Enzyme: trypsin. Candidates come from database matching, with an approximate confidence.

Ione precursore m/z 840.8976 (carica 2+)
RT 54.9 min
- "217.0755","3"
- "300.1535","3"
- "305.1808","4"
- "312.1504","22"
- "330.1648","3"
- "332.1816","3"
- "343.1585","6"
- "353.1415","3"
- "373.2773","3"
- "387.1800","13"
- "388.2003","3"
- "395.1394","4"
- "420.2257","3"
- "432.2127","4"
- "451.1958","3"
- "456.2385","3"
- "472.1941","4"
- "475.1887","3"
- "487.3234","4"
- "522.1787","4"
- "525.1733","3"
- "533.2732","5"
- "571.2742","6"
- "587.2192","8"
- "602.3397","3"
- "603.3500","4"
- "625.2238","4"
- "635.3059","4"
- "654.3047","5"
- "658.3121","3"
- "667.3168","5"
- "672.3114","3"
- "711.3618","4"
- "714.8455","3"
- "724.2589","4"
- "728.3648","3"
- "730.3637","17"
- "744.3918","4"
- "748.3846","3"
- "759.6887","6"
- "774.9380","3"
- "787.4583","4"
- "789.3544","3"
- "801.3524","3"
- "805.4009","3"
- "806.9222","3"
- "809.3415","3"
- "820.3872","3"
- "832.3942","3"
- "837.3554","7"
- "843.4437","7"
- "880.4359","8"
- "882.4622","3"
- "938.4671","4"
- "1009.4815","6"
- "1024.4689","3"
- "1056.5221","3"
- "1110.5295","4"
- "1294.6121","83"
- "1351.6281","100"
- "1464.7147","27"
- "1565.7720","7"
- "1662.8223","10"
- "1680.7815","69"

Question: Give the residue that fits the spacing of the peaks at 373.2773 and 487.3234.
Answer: Taking the difference yields 114.0461, in agreement with asparagine (N), residue mass 114.0429.

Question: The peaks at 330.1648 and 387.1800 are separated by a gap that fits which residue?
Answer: Between the peaks lies a gap of 57.0152, matching glycine (G), for which the residue mass is 57.0215.

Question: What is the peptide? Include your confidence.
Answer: DTIGPSTEDYDNLLK
Chance of being right: 0.99

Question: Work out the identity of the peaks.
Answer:
312.1504 b3-H2O
330.1648 b3
343.1585 int. DNL
373.2773 y3
387.1800 b4
432.2127 y7-NH3++
487.3234 y4
571.2742 b6
602.3397 y5
654.3047 b7-H2O
667.3168 y12-H2O++
672.3114 b7
748.3846 y6-NH3
801.3524 b8
832.3942 precursor-NH3++
880.4359 y7
1009.4815 y8
1110.5295 y9
1294.6121 y11
1351.6281 y12
1464.7147 y13
1565.7720 y14
1680.7815 precursor

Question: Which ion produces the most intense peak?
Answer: Assignment for m/z 1351.6281: y12, i.e. the last 12 residues (GPSTEDYDNLLK), charge 1+.

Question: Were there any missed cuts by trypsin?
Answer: No.

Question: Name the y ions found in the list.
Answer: y3, y4, y5, y7, y8, y9, y11, y12, y13 and y14.